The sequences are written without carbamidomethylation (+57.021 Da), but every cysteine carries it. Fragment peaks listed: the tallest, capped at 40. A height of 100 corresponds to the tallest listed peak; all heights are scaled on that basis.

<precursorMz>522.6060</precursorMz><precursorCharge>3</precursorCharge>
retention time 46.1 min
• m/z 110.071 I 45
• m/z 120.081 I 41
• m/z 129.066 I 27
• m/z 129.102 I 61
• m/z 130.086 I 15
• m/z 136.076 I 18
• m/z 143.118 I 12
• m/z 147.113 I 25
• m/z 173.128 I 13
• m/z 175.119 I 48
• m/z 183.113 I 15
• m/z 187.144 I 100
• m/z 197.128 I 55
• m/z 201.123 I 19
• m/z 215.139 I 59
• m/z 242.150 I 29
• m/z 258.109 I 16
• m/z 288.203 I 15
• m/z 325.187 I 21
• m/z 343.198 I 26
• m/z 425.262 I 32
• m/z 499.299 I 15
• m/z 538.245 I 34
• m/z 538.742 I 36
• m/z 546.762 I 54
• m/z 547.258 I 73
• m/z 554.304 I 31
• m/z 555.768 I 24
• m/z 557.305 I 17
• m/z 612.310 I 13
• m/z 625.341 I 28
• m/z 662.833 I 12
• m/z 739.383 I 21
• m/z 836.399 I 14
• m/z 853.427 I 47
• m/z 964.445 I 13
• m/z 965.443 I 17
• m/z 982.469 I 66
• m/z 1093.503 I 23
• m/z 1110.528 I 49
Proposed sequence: GAITIQENNAEHIR
How sure: 0.99
Alternatives: none
Mods: none; Elemental formula: C65H108N22O23; Theoretical neutral mass: 1564.7958 Da; Intensity explained: 74%; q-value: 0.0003; Precursor neutral mass: 1564.796 Da; Residues whose order the peaks leave open: G1-A2
Fragment ions:
• m/z 110.071 I 45 immonium H
• m/z 120.081 I 41 ?
• m/z 129.066 I 27 b2
• m/z 129.102 I 61 ?
• m/z 130.086 I 15 ?
• m/z 136.076 I 18 ?
• m/z 143.118 I 12 ?
• m/z 147.113 I 25 ?
• m/z 173.128 I 13 ?
• m/z 175.119 I 48 y1
• m/z 183.113 I 15 ?
• m/z 187.144 I 100 internal-IT-CO
• m/z 197.128 I 55 internal-IT-H2O
• m/z 201.123 I 19 ?
• m/z 215.139 I 59 internal-IT
• m/z 242.150 I 29 b3
• m/z 258.109 I 16 internal-QE
• m/z 288.203 I 15 y2
• m/z 325.187 I 21 b4-H2O
• m/z 343.198 I 26 b4
• m/z 425.262 I 32 y3
• m/z 499.299 I 15 ?
• m/z 538.245 I 34 ?
• m/z 538.742 I 36 ?
• m/z 546.762 I 54 y9-H2O++
• m/z 547.258 I 73 y9-NH3++
• m/z 554.304 I 31 y4
• m/z 555.768 I 24 y9++
• m/z 557.305 I 17 ?
• m/z 612.310 I 13 y10++
• m/z 625.341 I 28 y5
• m/z 662.833 I 12 y11++
• m/z 739.383 I 21 y6
• m/z 836.399 I 14 y7-NH3
• m/z 853.427 I 47 y7
• m/z 964.445 I 13 ?
• m/z 965.443 I 17 y8-NH3
• m/z 982.469 I 66 y8
• m/z 1093.503 I 23 y9-NH3
• m/z 1110.528 I 49 y9

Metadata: Enzyme used for proteolysis: trypsin. Peptides were fragmented with HCD and the spectra were recorded on Orbitrap Exploris 480.